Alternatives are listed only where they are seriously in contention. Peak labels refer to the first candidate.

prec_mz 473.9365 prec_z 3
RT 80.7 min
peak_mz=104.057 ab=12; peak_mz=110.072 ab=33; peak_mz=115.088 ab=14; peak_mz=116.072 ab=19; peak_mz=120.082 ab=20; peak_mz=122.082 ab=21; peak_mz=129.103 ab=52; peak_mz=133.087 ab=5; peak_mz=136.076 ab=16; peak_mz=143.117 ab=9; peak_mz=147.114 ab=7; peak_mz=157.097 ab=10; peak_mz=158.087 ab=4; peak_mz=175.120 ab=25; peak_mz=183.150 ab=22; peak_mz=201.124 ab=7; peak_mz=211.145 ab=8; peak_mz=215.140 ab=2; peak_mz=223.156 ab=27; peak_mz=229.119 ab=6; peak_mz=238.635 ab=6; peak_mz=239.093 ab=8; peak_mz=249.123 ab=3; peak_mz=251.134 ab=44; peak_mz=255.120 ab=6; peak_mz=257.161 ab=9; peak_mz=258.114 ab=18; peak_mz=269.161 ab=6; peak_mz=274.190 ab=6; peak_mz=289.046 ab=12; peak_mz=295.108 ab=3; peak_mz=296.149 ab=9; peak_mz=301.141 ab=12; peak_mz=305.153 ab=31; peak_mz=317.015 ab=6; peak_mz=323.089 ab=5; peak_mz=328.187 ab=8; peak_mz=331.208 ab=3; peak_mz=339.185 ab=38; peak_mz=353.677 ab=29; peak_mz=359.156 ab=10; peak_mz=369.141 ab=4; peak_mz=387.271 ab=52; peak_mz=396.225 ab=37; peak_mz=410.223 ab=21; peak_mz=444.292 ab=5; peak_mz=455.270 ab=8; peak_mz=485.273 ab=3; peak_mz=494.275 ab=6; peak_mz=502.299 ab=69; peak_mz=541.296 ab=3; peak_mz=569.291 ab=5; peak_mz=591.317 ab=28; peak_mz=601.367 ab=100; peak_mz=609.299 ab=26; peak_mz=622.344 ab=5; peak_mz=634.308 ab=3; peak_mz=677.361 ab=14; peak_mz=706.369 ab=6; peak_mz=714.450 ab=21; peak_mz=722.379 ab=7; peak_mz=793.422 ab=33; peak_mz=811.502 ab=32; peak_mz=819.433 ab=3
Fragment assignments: 601.367 y5; 502.299 y4; 387.271 y3; 110.072 immonium H; 811.502 y7; 305.153 b5++; 353.677 b6++; 223.156 a2; 609.299 b5; 175.120 y1; 183.150 PL-CO internal; 714.450 y6; 410.223 b7++; 359.156 KDD internal; 257.161 y2-NH3; 296.149 b5-H2O++; 211.145 PL internal; 328.187 LVD internal; 201.124 DL-CO internal; 229.119 DL internal; 238.635 b4-H2O++; 494.275 b4; 274.190 y2; 819.433 b7; 485.273 y4-NH3
Plausible peptides:
  HIKDDPLVDLVR [high]
Mods: none
Precursor error: -0.3 ppm
Backbone bonds with an ion: 8 of 11
Residues the ladder does not order: H1-D4

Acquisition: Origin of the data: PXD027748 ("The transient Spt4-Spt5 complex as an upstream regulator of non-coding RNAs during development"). Sample species: Paramecium tetraurelia. Digest: trypsin. The data come from Q Exactive.